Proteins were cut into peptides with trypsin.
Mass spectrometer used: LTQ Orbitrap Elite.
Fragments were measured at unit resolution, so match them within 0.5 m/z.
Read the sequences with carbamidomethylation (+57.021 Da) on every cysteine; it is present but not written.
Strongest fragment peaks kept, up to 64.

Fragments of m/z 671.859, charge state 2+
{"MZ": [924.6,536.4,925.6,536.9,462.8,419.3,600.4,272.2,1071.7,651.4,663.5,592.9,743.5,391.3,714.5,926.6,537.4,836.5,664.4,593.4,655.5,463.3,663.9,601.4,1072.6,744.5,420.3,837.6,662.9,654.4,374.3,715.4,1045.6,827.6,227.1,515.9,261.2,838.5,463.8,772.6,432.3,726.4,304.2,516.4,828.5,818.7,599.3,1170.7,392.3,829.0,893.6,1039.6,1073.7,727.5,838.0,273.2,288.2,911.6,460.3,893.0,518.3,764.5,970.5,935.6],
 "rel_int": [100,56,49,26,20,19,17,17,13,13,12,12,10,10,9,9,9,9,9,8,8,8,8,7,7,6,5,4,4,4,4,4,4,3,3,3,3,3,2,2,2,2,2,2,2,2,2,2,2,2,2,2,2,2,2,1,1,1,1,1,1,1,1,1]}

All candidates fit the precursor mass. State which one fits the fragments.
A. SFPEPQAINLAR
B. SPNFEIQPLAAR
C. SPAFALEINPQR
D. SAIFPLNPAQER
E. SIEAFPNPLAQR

D.

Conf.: very strong, 99%
Assignments: 432.3 y3, 600.4 y5, 714.5 y6, 827.6 y7, 924.6 y8, 462.8 y8++, 1071.7 y9, 536.4 y9++, 592.9 y10++, 272.2 b3, 419.3 b4, 743.5 b7, 1039.6 b10, 391.3 a4, 662.9 p-H2O++, 420.3 b4 isotope, 601.4 y5 isotope, 715.4 y6 isotope, 744.5 b7 isotope, 828.5 y7 isotope, 925.6 y8 isotope, 1072.6 y9 isotope